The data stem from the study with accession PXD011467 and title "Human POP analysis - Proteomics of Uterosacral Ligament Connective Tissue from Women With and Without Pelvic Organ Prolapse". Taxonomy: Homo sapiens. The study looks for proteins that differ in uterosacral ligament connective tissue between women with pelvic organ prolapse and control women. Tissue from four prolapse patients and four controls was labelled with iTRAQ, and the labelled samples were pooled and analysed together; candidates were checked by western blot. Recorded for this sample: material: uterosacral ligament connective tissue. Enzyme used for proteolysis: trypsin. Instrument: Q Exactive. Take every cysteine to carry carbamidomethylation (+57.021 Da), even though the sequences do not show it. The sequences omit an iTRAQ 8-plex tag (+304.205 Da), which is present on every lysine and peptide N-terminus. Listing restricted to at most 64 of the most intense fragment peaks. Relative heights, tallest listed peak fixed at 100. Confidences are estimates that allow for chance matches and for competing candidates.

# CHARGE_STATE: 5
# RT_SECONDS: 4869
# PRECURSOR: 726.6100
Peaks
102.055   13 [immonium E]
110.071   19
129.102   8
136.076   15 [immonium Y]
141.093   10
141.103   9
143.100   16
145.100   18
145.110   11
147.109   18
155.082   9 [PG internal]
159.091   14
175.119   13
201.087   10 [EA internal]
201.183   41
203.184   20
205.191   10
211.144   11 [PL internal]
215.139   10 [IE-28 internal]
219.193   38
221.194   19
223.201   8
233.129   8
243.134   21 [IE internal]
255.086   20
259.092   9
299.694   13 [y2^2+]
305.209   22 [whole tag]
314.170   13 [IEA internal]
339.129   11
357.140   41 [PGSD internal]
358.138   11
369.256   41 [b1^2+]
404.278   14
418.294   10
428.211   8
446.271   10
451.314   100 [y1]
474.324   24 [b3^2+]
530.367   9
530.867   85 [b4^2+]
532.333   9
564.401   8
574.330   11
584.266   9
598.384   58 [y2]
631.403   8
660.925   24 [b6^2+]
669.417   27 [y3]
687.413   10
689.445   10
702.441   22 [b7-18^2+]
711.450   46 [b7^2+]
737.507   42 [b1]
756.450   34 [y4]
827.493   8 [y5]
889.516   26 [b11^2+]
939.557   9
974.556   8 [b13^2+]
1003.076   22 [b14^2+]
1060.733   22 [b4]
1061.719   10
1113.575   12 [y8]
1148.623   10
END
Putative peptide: KPLLPYTPGSDVAGVIEAVGDNASAFK
Est. probability: 0.99
Elemental formula: C144[13C]21H266N39[15N]3O48 | From protein: Quinone oxidoreductase (CRYZ, Q08257) | Residues: 62-88 | Measured neutral mass: 3628.014 Da